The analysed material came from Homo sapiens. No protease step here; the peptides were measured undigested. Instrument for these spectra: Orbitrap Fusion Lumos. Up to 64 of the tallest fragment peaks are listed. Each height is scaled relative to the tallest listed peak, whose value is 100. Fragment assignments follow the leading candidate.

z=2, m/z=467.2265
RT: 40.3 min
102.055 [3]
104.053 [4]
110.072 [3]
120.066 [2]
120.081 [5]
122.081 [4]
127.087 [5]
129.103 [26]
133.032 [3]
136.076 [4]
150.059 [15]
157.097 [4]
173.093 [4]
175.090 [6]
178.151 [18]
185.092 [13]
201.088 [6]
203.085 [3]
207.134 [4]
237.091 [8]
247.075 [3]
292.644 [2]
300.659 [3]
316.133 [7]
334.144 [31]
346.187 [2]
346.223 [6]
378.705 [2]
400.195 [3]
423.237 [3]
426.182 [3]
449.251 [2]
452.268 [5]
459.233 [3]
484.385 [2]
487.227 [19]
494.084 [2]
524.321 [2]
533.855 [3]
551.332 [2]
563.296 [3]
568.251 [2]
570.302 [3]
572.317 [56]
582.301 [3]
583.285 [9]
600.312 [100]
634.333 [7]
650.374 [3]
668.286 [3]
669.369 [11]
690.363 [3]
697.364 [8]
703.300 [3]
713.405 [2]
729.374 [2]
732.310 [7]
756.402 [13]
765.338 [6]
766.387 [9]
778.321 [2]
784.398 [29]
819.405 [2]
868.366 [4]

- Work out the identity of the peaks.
  150.059: y1 +M | 237.091: y2 +S | 334.144: y3 +P | 690.363: y6 +RSI | 819.405: y7 +E | 400.195: b3 +NER | 487.227: b4 +S | 600.312: b5 +I | 300.659: b5^2 | 697.364: b6 +P | 784.398: b7 +S | 316.133: y3-H2O | 582.301: b5-H2O | 583.285: b5-NH3 | 766.387: b7-H2O | 459.233: a4 | 572.317: a5 | 669.369: a6 | 756.402: a7 | 157.097: internal PS-CO | 185.092: internal PS | 102.055: Imm-E | 104.053: Imm-M

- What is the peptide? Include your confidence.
  1. NERSIPSM 0.99

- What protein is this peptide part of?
  DNA topoisomerase 2-alpha (TOP2A, P11388), residues 711 to 718.

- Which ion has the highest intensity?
  m/z 600.312 is assigned as b5, that is, the first 5 residues (NERSI), charge 1+.